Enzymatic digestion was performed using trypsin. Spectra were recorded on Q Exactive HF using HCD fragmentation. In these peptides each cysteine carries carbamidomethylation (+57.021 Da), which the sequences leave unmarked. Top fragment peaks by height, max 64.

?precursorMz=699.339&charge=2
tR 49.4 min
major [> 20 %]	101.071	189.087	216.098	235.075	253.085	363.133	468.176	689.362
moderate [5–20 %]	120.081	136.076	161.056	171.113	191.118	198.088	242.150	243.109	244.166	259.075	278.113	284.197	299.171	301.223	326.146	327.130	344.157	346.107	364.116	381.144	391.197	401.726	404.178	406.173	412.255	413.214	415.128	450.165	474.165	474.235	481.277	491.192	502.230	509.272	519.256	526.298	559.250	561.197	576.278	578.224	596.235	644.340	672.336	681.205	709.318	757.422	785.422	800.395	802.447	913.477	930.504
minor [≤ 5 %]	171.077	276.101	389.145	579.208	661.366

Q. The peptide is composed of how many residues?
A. Residue count: 12.

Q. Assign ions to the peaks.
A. 253.085 y2, 235.075 y2-H2O, 101.071 immonium Q, 363.133 y3-H2O, 689.362 b6, 216.098 QS internal, 189.087 y2-CH4SO, 468.176 y4, 672.336 b6-NH3, 509.272 b5-NH3, 242.150 LQ internal, 412.255 b4, 802.447 b7, 171.113 b2, 578.224 y5-H2O, 381.144 y3, 519.256 LQNY internal, 299.171 GLQ internal, 785.422 b7-NH3, 391.197 NYL internal, 526.298 b5, 284.197 b3, 930.504 b8, 136.076 immonium Y, 596.235 y5, 198.088 QS-H2O internal, 278.113 NY internal, 243.109 QN internal, 364.116 y3-NH3, 450.165 y4-H2O, 406.173 QNY internal, 709.318 y6, 404.178 y4-CH4SO, 326.146 QSQ-H2O internal, 413.214 GLQN internal, 913.477 b8-NH3, 344.157 QSQ internal, 491.192 QSQM[Oxidation] internal, 276.101 QM[Oxidation] internal, 661.366 a6, 579.208 y5-NH3

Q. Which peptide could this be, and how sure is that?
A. IGLQNYLQSQM[Oxidation]S [near certain]